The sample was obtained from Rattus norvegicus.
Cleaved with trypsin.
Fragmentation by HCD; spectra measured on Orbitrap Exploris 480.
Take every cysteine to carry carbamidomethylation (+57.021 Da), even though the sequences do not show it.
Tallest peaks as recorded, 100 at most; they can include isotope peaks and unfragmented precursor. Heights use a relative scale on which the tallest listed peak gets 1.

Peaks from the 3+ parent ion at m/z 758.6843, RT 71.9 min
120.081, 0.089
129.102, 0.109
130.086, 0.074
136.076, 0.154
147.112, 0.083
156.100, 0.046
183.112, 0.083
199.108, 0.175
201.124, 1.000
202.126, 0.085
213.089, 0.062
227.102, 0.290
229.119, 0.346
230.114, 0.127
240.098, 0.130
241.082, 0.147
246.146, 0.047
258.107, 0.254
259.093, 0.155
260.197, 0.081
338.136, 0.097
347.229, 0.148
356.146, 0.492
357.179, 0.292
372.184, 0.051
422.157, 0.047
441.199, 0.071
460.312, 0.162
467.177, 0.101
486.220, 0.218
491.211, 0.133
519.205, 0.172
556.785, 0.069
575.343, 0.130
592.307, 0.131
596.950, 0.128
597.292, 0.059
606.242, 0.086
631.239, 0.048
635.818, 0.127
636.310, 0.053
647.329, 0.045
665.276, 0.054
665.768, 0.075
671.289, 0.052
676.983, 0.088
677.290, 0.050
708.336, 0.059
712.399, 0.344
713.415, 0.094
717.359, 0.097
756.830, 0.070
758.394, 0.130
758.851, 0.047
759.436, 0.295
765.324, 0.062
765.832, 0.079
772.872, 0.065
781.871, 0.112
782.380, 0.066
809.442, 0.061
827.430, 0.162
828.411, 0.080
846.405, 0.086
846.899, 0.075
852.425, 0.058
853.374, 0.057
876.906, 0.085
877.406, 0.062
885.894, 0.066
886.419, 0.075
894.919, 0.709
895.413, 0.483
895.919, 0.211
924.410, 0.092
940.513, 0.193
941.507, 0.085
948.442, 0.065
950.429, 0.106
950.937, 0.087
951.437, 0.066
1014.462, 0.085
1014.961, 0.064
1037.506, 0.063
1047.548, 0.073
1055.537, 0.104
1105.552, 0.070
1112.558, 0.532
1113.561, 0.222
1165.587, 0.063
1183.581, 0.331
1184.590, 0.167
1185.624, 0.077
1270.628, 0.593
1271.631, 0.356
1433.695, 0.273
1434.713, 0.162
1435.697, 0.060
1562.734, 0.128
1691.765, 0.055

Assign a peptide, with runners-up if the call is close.
1. DLQEPEEYSAGDLDHDLSIK	confident

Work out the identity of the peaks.
147.112  y1
260.197  y2
347.229  y3
460.312  y4
575.343  y5
712.399  y6
827.430  y7
940.513  y8
1055.537  y9
1112.558  y10
556.785  y10 2+
592.307  y11 2+
1270.628  y12
635.818  y12 2+
1433.695  y13
1562.734  y14
781.871  y14 2+
1691.765  y15
894.919  y16 2+
229.119  b2
357.179  b3
486.220  b4
129.102  y1-H2O
130.086  y1-NH3
1165.587  y11-H2O
708.336  y13-H2O 2+
772.872  y14-H2O 2+
950.429  y17-H2O 2+
1014.462  y18-H2O 2+
201.124  a2
199.108  internal-EP-CO
227.102  internal-EP
230.114  internal-QE-CO
240.098  internal-QE-H2O
241.082  internal-EE-H2O
258.107  internal-QE
259.093  internal-EE
338.136  internal-EPE-H2O
356.146  internal-EPE
422.157  internal-EEY
519.205  internal-PEEY
606.242  internal-PEEYS
136.076  imm(Y)
202.126  a2 M+1
782.380  y14 2+ M+1
895.413  y16 2+ M+1
895.919  y16 2+ M+2
950.937  y17-H2O 2+ M+1
951.437  y17-H2O 2+ M+2
1014.961  y18-H2O 2+ M+1
1113.561  y10 M+1
1271.631  y12 M+1

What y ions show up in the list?
y1, y2, y3, y4, y5, y6, y7, y8, y9, y10, y11, y12, y13, y14, y15 and y16.

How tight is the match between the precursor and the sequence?
The calculated m/z comes out at 758.6851, for an error of -1.1 ppm.